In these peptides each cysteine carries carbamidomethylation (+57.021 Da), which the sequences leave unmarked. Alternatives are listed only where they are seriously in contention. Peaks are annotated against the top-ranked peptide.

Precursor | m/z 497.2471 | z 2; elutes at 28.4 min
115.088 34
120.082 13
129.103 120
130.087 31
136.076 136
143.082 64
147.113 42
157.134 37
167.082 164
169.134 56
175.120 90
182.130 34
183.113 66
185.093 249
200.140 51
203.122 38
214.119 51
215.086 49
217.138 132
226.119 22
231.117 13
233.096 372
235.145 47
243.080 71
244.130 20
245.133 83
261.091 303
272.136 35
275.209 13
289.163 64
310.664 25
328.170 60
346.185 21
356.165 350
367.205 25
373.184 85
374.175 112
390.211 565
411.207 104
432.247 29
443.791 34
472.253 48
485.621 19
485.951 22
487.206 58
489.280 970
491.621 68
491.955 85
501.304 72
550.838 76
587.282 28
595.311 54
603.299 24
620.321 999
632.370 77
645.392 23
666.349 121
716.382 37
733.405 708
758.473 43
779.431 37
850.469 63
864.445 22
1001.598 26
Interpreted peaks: y_1 +R at 175.120; y_2 +N at 289.163; y_3 +T at 390.211; y_4 +V at 489.280; y_5 +M at 620.321; y_5^2 at 310.664; y_6 +L at 733.405; y_6^2 at 367.205; y_7 +M at 864.445; b_2 +EM at 261.091; b_3 +L at 374.175; y_2-NH3 at 272.136; y_3-NH3 at 373.184; y_4-NH3 at 472.253; y_5-NH3 at 603.299; y_6-NH3 at 716.382; b_2-H2O at 243.080; b_3-H2O at 356.165; b_4-H2O at 487.206; a_2 at 233.096; internal MV-CO at 203.122; internal ML-CO at 217.138; internal MV at 231.117; internal ML at 245.133
Putative peptide: EMLMVTNR
Confidence in the match: secure, 99%
Lower-ranked matches: none found
Calculated mass: 992.4783 Da | Precursor error: +1.3 ppm | Cleavages seen: 7 of 7 | Observed mass: 992.480 Da | Order not fixed by the main ion series: none

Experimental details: Organism of origin: Homo sapiens. MS/MS fragmentation: HCD.